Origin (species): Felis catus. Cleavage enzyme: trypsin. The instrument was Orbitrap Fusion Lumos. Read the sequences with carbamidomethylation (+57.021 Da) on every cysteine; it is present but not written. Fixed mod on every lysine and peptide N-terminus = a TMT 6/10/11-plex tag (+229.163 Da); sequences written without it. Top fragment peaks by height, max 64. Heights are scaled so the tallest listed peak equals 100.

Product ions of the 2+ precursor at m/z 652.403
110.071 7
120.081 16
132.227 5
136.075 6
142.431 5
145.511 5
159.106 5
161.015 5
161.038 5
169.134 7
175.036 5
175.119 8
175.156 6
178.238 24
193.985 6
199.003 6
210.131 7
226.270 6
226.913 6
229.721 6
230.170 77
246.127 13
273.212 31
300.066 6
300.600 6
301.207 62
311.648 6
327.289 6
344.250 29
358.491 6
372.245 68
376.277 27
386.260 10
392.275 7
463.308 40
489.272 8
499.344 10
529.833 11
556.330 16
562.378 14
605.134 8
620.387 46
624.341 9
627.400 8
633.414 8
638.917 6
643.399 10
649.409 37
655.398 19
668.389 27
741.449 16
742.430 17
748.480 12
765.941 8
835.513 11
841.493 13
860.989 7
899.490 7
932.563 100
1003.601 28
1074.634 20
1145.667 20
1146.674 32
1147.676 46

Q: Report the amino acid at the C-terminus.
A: Lysine, K.

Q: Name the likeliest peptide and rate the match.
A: AAPSVSVSK
Estimated confidence: 99%
Next best: none

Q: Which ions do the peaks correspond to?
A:
  230.170 tag ion
  273.212 a_1
  301.207 b_1
  344.250 a_2
  372.245 b_2
  376.277 y_1
  463.308 y_2
  556.330 b_4
  562.378 y_3
  627.400 a_5
  643.399 p-H2O++
  649.409 y_4
  655.398 b_5
  742.430 b_6
  748.480 y_5
  835.513 y_6
  841.493 b_7
  932.563 y_7
  1003.601 y_8

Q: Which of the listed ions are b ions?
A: b1, b2, b4, b5, b6 and b7.

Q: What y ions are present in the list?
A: y1, y2, y3, y4, y5, y6, y7 and y8.